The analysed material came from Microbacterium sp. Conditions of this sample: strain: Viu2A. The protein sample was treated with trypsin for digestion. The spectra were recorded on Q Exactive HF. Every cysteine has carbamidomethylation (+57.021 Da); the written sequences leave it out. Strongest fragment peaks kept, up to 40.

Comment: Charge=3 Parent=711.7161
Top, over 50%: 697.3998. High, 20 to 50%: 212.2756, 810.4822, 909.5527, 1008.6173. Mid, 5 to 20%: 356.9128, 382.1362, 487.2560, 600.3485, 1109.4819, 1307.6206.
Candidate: QSGSGLTLDHEVVLPLGTGPR [fairly confident, 90%]
Mods: none
Calculated monoisotopic mass: 2132.1226 Da
Residues whose order the peaks leave open: Q1-E11, G17-R21
Marked peaks:
| m/z | ion |
|---|---|
| 382.1362 | DHE internal |
| 487.2560 | y5 |
| 600.3485 | y6 |
| 697.3998 | y7 |
| 810.4822 | y8 |
| 909.5527 | y9 |
| 1008.6173 | y10 |